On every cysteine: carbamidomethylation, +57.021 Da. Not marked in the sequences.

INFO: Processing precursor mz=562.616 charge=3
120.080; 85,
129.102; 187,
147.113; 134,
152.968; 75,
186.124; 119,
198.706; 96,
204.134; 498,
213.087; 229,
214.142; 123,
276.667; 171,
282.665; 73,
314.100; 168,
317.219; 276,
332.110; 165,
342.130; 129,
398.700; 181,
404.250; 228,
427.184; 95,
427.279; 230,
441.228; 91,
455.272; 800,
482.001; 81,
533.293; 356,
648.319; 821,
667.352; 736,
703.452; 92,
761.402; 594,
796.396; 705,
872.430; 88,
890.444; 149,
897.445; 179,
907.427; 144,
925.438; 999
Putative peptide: GGRIAPDEEIDESLGK
Confidence in the match: very high
Modified residues: none; Calculated monoisotopic mass: 1684.8268 Da; Bonds covered: 11 of 15; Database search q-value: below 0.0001; From protein: peptidylprolyl isomerase (LOC113505569, A0A7E5WVG0); Residues: 188-203; Organism: Trichoplusia ni; Precursor neutral mass: 1684.826 Da; Residues whose order the peaks leave open: G1-A5
Explained peaks: y1-H2O = 129.102 | y1 = 147.113 | y2-H2O = 186.124 | y2 = 204.134 | internal PD = 213.087 | b6²⁺ = 276.667 | internal DES-H2O = 314.100 | y3 = 317.219 | internal DES = 332.110 | internal PDE = 342.130 | b8²⁺ = 398.700 | y4 = 404.250 | a5 = 427.279 | b5 = 455.272 | y5 = 533.293 | y6 = 648.319 | b7 = 667.352 | y7 = 761.402 | b8 = 796.396 | y8-H2O = 872.430 | y8 = 890.444 | a9 = 897.445 | b9-H2O = 907.427 | b9 = 925.438

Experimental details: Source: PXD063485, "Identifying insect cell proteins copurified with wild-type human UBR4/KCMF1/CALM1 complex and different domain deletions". The sample was prepared from Trichoplusia ni. Sample details: strain: High Five cells; material: purified recombinant human UBR4/KCMF1/CALM1 complex with copurified insect proteins; extract: HisTrap affinity and size-exclusion purification. Protein cleavage by trypsin. Precursors were fragmented using HCD; instrument: Orbitrap Exploris 480.